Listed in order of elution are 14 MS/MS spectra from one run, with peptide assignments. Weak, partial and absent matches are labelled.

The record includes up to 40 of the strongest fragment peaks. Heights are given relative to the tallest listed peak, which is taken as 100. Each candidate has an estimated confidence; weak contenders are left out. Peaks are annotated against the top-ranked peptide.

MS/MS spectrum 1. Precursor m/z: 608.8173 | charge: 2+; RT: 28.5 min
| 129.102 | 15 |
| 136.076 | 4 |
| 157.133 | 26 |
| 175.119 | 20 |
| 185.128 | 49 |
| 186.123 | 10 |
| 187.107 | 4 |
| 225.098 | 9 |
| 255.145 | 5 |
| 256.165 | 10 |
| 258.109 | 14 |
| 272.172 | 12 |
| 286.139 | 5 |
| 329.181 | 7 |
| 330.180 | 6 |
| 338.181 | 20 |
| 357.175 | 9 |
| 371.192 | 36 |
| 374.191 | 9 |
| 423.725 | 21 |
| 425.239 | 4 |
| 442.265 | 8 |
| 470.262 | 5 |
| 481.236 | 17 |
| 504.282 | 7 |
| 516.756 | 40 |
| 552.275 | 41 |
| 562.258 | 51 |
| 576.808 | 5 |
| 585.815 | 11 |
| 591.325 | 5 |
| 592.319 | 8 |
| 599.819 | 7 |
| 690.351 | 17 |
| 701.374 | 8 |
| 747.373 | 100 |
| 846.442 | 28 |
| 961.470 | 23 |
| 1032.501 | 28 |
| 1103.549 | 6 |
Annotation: 157.133 [a2]; 175.119 [y1]; 185.128 [b2]; 186.123 [internal GK]; 256.165 [b3]; 258.109 [internal AAD]; 286.139 [internal ADV]; 357.175 [internal AADV]; 371.192 [b4]; 374.191 [y7^2]; 423.725 [y8^2]; 442.265 [a5]; 470.262 [b5]; 481.236 [y9^2]; 516.756 [y10^2]; 552.275 [y11^2]; 562.258 [y5]; 690.351 [y6]; 747.373 [y7]; 846.442 [y8]; 961.470 [y9]; 1032.501 [y10]; 1103.549 [y11]
Peptide matches:
- LAADVGKGSS[Formyl]QR | 0.45
- LAADVGKGS[Formyl]SQR | 0.45
The peaks do not settle the modification site.
Observed mass: 1215.620 Da

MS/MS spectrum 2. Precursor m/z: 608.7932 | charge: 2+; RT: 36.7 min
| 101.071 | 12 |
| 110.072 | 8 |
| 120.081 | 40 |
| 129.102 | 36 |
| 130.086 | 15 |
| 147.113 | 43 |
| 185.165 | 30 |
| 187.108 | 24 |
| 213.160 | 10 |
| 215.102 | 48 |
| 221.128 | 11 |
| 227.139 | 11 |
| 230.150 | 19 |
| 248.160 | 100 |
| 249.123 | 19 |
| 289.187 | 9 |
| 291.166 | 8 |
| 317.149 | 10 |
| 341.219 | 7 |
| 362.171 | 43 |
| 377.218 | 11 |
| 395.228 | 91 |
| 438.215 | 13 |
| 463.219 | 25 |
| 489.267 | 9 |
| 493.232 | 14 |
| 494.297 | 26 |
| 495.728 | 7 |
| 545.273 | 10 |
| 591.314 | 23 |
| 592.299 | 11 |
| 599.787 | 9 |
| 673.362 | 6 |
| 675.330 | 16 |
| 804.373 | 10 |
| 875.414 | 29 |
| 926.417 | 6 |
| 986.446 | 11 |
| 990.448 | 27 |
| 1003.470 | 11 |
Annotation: 129.102 [y1-18]; 130.086 [y1-17]; 147.113 [y1]; 227.139 [b2]; 291.166 [y3]; 438.215 [y8^2]; 495.728 [y9^2]; 599.787 [precursor-18^2]; 673.362 [y6]; 875.414 [y8]; 926.417 [b8]; 990.448 [y9]
Peptide matches:
- [Formyl]-VVDSDRPEGSK | 0.85
- anything else | 0.15
Observed mass: 1215.572 Da | Stretches of unproven order: V1-V2, S4-D5, R6-E8, G9-S10

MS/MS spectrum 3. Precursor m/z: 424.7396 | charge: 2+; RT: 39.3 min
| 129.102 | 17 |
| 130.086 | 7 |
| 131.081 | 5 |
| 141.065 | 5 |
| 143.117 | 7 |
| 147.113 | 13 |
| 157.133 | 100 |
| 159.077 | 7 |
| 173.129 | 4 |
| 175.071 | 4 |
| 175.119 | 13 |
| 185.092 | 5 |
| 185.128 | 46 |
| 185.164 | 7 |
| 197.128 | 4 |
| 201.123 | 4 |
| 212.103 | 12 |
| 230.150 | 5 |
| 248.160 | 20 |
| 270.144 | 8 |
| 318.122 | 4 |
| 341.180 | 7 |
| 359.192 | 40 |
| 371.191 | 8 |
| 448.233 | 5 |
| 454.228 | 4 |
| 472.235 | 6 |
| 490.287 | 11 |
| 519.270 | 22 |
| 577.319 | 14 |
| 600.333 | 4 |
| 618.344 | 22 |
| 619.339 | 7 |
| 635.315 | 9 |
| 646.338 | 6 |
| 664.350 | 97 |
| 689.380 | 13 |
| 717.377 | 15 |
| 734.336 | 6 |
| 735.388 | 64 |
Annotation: 129.102 [y1-18]; 130.086 [y1-17]; 131.081 [internal AS-28]; 141.065 [internal AS-18]; 147.113 [y1]; 157.133 [a2]; 159.077 [internal AS]; 173.129 [internal SL-28]; 175.071 [internal SS]; 185.128 [b2]; 201.123 [internal SL]; 230.150 [y2-18]; 248.160 [y2]; 341.180 [b4-18]; 359.192 [b4]; 490.287 [y4]; 577.319 [y5]; 646.338 [y6-18]; 664.350 [y6]; 717.377 [y7-18]; 735.388 [y7]
Peptide matches:
- LASSLT[Formyl]TK | 0.85
- anything else | 0.15
Observed mass: 847.465 Da | Stretches of unproven order: L5-T6

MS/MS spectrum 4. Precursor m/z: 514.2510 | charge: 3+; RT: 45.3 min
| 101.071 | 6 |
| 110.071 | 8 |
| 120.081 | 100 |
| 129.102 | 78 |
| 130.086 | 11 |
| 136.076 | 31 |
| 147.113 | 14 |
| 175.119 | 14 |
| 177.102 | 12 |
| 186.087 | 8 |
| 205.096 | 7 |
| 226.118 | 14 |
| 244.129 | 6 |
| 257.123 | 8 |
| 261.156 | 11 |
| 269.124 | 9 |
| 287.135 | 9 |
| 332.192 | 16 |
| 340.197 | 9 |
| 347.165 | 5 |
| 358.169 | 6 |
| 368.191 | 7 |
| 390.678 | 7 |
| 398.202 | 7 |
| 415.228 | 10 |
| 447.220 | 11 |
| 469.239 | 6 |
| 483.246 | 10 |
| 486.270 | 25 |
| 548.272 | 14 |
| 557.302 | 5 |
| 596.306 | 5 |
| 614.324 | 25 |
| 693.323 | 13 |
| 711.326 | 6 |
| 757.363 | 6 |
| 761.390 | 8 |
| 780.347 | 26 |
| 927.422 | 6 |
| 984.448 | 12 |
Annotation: none made
Peptide matches: unidentified
Observed mass: 1539.731 Da

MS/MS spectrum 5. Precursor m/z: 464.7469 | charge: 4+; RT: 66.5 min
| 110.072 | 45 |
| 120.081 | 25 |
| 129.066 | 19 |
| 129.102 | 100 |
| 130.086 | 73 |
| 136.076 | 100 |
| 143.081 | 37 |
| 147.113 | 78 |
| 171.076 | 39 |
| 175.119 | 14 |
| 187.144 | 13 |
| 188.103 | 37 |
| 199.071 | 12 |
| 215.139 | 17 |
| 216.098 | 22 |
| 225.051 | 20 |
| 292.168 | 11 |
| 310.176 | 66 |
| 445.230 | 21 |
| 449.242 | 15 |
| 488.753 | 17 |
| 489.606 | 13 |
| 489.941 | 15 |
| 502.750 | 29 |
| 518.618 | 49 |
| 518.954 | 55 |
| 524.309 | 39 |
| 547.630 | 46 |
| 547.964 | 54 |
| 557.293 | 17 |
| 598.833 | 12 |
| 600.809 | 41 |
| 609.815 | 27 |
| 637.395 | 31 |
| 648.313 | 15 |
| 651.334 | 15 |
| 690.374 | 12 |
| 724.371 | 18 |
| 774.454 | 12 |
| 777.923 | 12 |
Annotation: 110.072 [immonium H]; 129.102 [y1-18]; 130.086 [y1-17]; 136.076 [immonium Y]; 147.113 [y1]; 187.144 [internal LT-28]; 188.103 [a2]; 199.071 [b2-17]; 215.139 [internal LT]; 216.098 [b2]; 310.176 [y2]; 489.606 [y12^3]; 489.941 [y12^3 isotope]; 518.618 [y13^3]; 518.954 [y13^3 isotope]; 524.309 [y4]; 547.630 [y14^3]; 547.964 [y14^3 isotope]; 598.833 [y10^2]; 637.395 [y5]; 774.454 [y6]
Peptide matches:
- NTSSNRPLS[Formyl]PHLTIYK | 0.45
- NTS[Formyl]SNRPLSPHLTIYK | 0.15
- NTSS[Formyl]NRPLSPHLTIYK | 0.15
- [Formyl]-NTSSNRPLSPHLTIYK | 0.10
- anything else | 0.15
The peaks do not settle the modification site.
Observed mass: 1854.958 Da

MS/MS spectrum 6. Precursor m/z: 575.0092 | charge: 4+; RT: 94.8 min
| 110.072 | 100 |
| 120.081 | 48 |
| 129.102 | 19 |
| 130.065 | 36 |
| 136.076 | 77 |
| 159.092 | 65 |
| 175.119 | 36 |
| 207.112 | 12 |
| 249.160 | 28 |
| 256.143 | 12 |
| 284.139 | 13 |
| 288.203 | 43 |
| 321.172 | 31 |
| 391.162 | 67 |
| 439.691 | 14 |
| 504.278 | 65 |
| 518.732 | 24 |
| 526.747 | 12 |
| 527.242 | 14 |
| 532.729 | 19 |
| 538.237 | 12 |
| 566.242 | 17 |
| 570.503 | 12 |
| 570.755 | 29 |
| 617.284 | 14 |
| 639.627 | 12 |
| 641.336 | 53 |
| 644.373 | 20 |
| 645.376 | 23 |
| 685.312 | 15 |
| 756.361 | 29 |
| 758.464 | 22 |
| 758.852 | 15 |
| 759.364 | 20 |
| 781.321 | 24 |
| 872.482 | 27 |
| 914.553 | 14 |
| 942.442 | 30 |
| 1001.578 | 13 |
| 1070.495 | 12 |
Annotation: 110.072 [immonium H]; 136.076 [immonium Y]; 159.092 [immonium W]; 175.119 [y1]; 256.143 [internal PW-28]; 284.139 [internal PW]; 288.203 [y2]; 321.172 [y5^2]; 391.162 [b6^2]; 439.691 [b7^2]; 504.278 [y4]; 526.747 [y8-18^2]; 527.242 [y8-17^2]; 532.729 [b8^2]; 538.237 [internal HERD]; 570.503 [precursor-18^4]; 570.755 [precursor-17^4]; 617.284 [y9^2]; 639.627 [y14^3]; 641.336 [y5]; 685.312 [y15^3]; 756.361 [y6]; 758.852 [y11^2]; 781.321 [b6]; 942.442 [y7]; 1070.495 [y8]
Peptide matches:
- [Formyl]-SQHERDPWYQWDHSELR | 0.60
- S[Formyl]QHERDPWYQWDHSELR | 0.25
- anything else | 0.15
The peaks do not settle the modification site.
Observed mass: 2296.008 Da

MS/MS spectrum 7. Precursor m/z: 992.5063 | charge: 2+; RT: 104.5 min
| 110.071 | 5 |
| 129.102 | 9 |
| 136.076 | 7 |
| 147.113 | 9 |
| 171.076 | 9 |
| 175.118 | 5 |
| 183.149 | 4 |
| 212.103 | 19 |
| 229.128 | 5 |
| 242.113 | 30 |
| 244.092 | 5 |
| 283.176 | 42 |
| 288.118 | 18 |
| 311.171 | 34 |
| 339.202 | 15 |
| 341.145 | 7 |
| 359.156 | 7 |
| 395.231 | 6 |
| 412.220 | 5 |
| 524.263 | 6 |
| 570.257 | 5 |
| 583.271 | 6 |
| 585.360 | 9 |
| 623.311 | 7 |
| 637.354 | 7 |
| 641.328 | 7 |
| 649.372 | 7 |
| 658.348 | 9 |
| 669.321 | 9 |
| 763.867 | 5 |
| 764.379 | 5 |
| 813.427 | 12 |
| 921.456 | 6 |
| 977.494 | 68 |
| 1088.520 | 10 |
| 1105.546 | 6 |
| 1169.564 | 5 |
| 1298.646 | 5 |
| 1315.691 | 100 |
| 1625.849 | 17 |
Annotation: 129.102 [y1-18]; 147.113 [y1]; 212.103 [internal PGG]; 244.092 [internal QD]; 288.118 [b3]; 311.171 [internal PGGV]; 339.202 [internal PLQ]; 341.145 [b4-18]; 359.156 [b4]; 395.231 [y3]; 570.257 [b7]; 583.271 [internal PQDLE]; 637.354 [y5]; 641.328 [a8]; 658.348 [y11^2]; 669.321 [b8]; 813.427 [y15^2]; 977.494 [y8]; 1088.520 [y9-17]; 1105.546 [y9]; 1298.646 [y11-17]; 1315.691 [y11]; 1625.849 [y15]
Peptide matches:
- [Formyl]-TSAAPGGVPLQPQDLEFTK | 0.30
- TS[Formyl]AAPGGVPLQPQDLEFTK | 0.25
- T[Formyl]SAAPGGVPLQPQDLEFTK | 0.15
- anything else | 0.30
The peaks do not settle the modification site.
Observed mass: 1982.998 Da

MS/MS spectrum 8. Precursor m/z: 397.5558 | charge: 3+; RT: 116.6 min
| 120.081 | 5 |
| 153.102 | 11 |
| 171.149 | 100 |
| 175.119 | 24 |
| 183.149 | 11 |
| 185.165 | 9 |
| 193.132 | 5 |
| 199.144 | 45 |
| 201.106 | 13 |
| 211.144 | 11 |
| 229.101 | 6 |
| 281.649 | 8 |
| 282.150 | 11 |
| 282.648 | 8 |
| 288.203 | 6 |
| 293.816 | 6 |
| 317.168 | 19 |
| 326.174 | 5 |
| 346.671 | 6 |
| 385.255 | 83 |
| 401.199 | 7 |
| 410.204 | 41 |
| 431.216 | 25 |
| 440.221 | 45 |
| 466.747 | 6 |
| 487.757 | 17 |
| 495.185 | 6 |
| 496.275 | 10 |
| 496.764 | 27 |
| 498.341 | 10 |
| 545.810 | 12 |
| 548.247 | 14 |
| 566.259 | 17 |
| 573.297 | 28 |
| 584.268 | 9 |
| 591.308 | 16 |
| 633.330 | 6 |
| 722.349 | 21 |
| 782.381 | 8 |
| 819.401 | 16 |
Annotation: 171.149 [a2]; 175.119 [y1]; 183.149 [internal LP-28]; 193.132 [y3^2]; 199.144 [b2]; 201.106 [internal PM-28]; 211.144 [internal LP]; 229.101 [internal PM]; 288.203 [y2]; 293.816 [y7^3]; 317.168 [y5-18^2]; 326.174 [y5^2]; 385.255 [y3]; 431.216 [y7-18^2]; 440.221 [y7^2]; 487.757 [y8-18^2]; 495.185 [internal LPME[Cation:Al]]; 496.764 [y8^2]; 498.341 [y4]; 633.330 [y5-18]; 782.381 [y6]
Peptide matches:
- VVLPMELPIR and an aluminium ion in place of three protons (+23.958 Da), position not fixed by the fragments | 0.90
Observed mass: 1189.646 Da

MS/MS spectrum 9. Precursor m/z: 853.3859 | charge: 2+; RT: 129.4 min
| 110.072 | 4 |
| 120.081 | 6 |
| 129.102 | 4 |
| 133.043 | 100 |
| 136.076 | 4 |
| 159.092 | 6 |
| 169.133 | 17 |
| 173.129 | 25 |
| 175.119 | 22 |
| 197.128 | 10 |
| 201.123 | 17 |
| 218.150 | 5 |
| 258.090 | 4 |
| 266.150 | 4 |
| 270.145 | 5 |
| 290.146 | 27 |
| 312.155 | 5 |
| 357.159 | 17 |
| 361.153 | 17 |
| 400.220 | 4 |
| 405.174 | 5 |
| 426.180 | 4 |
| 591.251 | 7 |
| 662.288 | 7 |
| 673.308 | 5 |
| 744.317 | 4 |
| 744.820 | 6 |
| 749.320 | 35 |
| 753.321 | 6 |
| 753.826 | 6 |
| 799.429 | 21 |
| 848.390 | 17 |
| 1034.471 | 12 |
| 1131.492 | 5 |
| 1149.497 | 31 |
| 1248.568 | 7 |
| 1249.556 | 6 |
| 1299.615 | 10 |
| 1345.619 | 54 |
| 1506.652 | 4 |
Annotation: 133.043 [immonium C(cam)]; 159.092 [immonium W]; 169.133 [internal PV-28]; 173.129 [a2]; 175.119 [y1]; 197.128 [internal PV]; 201.123 [b2]; 258.090 [internal C[Carbamidomethyl]P]; 290.146 [y2]; 312.155 [internal PVS[Formyl]]; 357.159 [internal C[Carbamidomethyl]PV]; 361.153 [b3]; 405.174 [y3]; 591.251 [y4]; 662.288 [y5]; 673.308 [y11^2]; 744.317 [y12-18^2]; 744.820 [y12-17^2]; 749.320 [y6]; 753.321 [y12^2]; 753.826 [y12^2 isotope]; 848.390 [y7]; 1034.471 [y8]; 1131.492 [y9-18]; 1149.497 [y9]; 1248.568 [y10]; 1345.619 [y11]
Peptide matches:
- SLC[Carbamidomethyl]PVS[Formyl]WVSAWDDR | 0.90
Observed mass: 1704.757 Da | Stretches of unproven order: S1-L2

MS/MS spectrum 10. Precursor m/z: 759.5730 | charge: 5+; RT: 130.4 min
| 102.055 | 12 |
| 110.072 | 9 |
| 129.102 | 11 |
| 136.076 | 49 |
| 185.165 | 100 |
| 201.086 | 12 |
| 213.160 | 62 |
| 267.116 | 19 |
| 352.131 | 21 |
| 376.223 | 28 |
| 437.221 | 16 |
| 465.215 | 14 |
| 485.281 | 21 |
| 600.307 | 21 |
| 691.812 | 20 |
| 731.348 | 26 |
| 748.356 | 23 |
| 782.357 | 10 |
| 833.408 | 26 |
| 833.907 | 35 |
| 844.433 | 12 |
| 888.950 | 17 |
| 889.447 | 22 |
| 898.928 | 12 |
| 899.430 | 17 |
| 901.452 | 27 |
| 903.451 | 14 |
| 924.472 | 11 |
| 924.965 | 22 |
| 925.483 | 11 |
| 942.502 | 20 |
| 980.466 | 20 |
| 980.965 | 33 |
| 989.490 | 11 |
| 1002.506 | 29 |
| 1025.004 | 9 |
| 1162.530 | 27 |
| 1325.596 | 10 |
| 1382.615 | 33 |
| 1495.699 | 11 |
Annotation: 102.055 [immonium E]; 110.072 [immonium H]; 129.102 [y1-18]; 136.076 [immonium Y]; 888.950 [y16^2]; 889.447 [y16^2 isotope]; 924.472 [y17^2]; 925.483 [y8-17]; 942.502 [y8]; 980.466 [y18-17^2]; 980.965 [y18-17^2 isotope]
Peptide matches:
- [Formyl]-EMIESMKEGSVVVDLAAEAGGNFETTKPGELYVHK | 0.10
- EMIES[Formyl]MKEGSVVVDLAAEAGGNFETTKPGELYVHK | 0.10
- EMIESMKEGS[Formyl]VVVDLAAEAGGNFETTKPGELYVHK | 0.10
- anything else | 0.70
The peaks do not settle the modification site.
Observed mass: 3792.829 Da

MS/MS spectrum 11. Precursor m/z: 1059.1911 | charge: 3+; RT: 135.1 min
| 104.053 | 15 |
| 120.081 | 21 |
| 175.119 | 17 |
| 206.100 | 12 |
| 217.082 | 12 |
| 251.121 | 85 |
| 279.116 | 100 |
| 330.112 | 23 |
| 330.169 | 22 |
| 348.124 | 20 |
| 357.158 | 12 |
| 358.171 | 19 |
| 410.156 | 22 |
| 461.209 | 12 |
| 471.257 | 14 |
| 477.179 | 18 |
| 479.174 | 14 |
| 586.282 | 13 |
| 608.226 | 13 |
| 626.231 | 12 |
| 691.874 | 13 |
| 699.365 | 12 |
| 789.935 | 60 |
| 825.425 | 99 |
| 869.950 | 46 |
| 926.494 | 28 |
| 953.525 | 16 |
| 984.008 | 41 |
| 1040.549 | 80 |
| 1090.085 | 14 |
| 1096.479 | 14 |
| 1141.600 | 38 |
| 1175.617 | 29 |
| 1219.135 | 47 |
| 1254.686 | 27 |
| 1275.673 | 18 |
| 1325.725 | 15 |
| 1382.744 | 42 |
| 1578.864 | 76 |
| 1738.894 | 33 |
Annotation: 104.053 [immonium M]; 120.081 [immonium F]; 175.119 [y1]; 217.082 [internal SE]; 251.121 [a2]; 279.116 [b2]; 330.112 [internal MSE-18]; 330.169 [internal SEL]; 348.124 [internal MSE]; 357.158 [internal C[Carbamidomethyl]PV]; 358.171 [internal SGNV]; 410.156 [b3]; 461.209 [internal MSEL]; 479.174 [b4-18]; 608.226 [b5-18]; 626.231 [b5]; 691.874 [y13^2]; 789.935 [y15^2]; 825.425 [y7]; 869.950 [y16^2]; 926.494 [y17^2]; 953.525 [y8]; 984.008 [y18^2]; 1040.549 [y9]; 1090.085 [y20^2]; 1096.479 [b10]; 1141.600 [y10]; 1175.617 [y22^2]; 1219.135 [y23^2]; 1254.686 [y11]; 1275.673 [y24^2]; 1325.725 [y12]; 1382.744 [y13]; 1578.864 [y15]; 1738.894 [y16]
Peptide matches:
- MFMSELSGNVIDIC[Carbamidomethyl]PVGALTSKPYAFTAR | 0.99
Observed mass: 3174.551 Da | Stretches of unproven order: M1-F2, S4-E5, G8-N9, P15-V16, P23-A28

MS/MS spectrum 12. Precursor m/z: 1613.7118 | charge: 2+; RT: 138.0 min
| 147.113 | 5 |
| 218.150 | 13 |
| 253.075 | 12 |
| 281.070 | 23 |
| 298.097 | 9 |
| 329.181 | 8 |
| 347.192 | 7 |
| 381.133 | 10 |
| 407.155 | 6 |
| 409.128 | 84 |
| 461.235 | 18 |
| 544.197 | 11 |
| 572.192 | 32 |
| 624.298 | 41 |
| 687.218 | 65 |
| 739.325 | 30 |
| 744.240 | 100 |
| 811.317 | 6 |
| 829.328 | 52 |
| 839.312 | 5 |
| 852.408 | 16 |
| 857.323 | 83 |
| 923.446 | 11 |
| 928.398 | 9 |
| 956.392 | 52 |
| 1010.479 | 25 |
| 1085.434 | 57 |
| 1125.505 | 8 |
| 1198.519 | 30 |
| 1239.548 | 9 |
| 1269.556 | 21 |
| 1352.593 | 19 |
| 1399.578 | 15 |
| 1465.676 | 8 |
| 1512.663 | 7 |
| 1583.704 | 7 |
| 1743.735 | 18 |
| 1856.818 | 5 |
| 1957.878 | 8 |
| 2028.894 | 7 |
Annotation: 147.113 [y1]; 218.150 [y2]; 253.075 [a2]; 281.070 [b2]; 329.181 [y3-18]; 347.192 [y3]; 381.133 [a3]; 407.155 [internal QYD]; 409.128 [b3]; 461.235 [y4]; 544.197 [a4]; 572.192 [b4]; 624.298 [y5]; 687.218 [b5]; 739.325 [y6]; 744.240 [b6]; 829.328 [a7]; 839.312 [b7-18]; 852.408 [y7]; 857.323 [b7]; 923.446 [y8]; 928.398 [a8]; 956.392 [b8]; 1010.479 [y9]; 1085.434 [b9]; 1125.505 [y10]; 1198.519 [b10]; 1239.548 [y11]; 1269.556 [b11]; 1352.593 [b12-18]; 1399.578 [y12]; 1465.676 [b13-18]; 1512.663 [y13]; 1583.704 [y14]; 1743.735 [y15]; 1856.818 [y16]; 1957.878 [y17]; 2028.894 [y18]
Peptide matches:
- C[Pyro-carbamidomethyl]HQYDGLVELATIC[Carbamidomethyl]ALC[Carbamidomethyl]NDSALDYNEAK | 0.75
- anything else | 0.25
Observed mass: 3225.409 Da

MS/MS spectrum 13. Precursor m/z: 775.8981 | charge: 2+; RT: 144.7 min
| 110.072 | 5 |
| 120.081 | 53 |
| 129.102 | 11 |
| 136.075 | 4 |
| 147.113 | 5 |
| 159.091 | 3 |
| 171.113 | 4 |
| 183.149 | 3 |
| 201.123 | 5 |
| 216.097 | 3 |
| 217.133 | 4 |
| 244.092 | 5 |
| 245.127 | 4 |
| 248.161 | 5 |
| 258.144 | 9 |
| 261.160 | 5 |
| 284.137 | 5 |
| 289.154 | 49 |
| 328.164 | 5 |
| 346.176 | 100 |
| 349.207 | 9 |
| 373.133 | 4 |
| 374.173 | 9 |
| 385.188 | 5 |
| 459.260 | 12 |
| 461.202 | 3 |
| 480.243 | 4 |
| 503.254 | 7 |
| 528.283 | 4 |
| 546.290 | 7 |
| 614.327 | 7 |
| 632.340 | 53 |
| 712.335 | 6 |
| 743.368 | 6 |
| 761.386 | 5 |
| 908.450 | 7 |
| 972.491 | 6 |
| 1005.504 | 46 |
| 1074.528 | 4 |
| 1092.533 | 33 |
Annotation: 120.081 [immonium F]; 129.102 [y1-18]; 147.113 [y1]; 159.091 [immonium W]; 171.113 [internal GL]; 201.123 [internal LS]; 217.133 [internal PF-28]; 245.127 [internal PF]; 248.161 [y2]; 258.144 [internal GLS]; 261.160 [a2]; 284.137 [internal PW]; 289.154 [b2]; 328.164 [b3-18]; 346.176 [b3]; 349.207 [y3]; 374.173 [internal PFE]; 385.188 [internal PWT]; 459.260 [b4]; 461.202 [internal SPFE]; 503.254 [y8^2]; 528.283 [b5-18]; 546.290 [b5]; 614.327 [y5-18]; 632.340 [y5]; 743.368 [y6-18]; 761.386 [y6]; 908.450 [y7]; 1005.504 [y8]; 1074.528 [y9-18]; 1092.533 [y9]
Peptide matches:
- [Formyl]-LFGLSPFEPWTTK | 0.90
Observed mass: 1549.782 Da | Stretches of unproven order: L1-F2, P9-W10

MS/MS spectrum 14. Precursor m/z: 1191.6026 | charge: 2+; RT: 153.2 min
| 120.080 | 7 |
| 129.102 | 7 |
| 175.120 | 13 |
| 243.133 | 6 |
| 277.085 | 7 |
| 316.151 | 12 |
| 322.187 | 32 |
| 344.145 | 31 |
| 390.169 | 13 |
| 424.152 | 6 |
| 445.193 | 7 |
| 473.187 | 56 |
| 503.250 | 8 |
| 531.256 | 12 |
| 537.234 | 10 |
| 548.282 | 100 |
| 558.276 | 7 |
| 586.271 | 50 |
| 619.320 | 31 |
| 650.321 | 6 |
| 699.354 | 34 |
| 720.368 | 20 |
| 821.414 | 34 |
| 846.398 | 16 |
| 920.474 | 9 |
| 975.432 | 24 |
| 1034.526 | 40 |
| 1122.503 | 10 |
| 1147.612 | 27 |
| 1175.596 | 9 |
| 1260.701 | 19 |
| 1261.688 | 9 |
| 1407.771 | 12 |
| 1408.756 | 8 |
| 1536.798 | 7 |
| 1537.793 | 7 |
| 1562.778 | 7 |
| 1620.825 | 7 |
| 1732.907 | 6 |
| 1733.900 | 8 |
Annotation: 120.080 [immonium F]; 175.120 [y1]; 243.133 [internal IE]; 277.085 [internal M[Oxidation]E]; 316.151 [a3]; 322.187 [y2]; 344.145 [b3]; 390.169 [internal LM[Oxidation]E]; 424.152 [internal M[Oxidation]EF]; 445.193 [a4]; 473.187 [b4]; 503.250 [internal EILM[Oxidation]]; 531.256 [y4-17]; 537.234 [internal LM[Oxidation]EF]; 548.282 [y4]; 558.276 [a5]; 586.271 [b5]; 619.320 [y5]; 699.354 [b6]; 720.368 [y6]; 821.414 [y7]; 846.398 [b7]; 920.474 [y8]; 975.432 [b8]; 1034.526 [y9]; 1122.503 [b9]; 1147.612 [y10]; 1260.701 [y11]; 1407.771 [y12]; 1536.798 [y13]; 1537.793 [y13 isotope]
Peptide matches:
- [Formyl]-SDIEILM[Oxidation]EFLLNVTTAPEFR | 0.85
- anything else | 0.15
Observed mass: 2381.191 Da | Stretches of unproven order: S1-I3, P17-E18

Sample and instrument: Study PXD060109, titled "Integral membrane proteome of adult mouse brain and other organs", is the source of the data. The sample was obtained from Mus musculus. Sample details: genotype: wild type; material: heart; extract: integral membrane fraction (carbonate-extracted); time: adult. Digestion: trypsin.